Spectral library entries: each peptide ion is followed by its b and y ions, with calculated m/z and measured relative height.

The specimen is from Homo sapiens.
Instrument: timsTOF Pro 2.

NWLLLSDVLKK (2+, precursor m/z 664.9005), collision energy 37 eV
301.130:1000 b2
414.214:769 b3
689.419:775 y6
802.503:578 y7
915.587:578 y8
1028.671:292 y9

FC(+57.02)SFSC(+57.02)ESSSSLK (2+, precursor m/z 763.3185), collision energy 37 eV
260.197:332 y2
308.106:272 b2
347.229:314 y3
395.138:405 b3
434.261:317 y4
521.293:396 y5
542.207:351 b4
608.325:606 y6
737.368:674 y7
897.398:42 y8
918.312:399 b7
984.430:468 y9
1131.499:374 y10
1218.531:1000 y11
1378.561:261 y12

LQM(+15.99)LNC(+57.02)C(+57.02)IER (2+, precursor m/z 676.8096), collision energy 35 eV
304.162:757 y2
389.185:1000 b3
502.269:582 b4
577.276:804 y4
616.312:58 b5
737.307:693 y5
851.350:317 y6
964.434:550 y7
1111.469:550 y8

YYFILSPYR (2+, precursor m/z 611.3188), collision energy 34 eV
327.134:1000 b2
435.235:945 y3
474.202:445 b3
522.267:958 y4
635.351:994 y5
748.435:579 y6
895.504:335 y7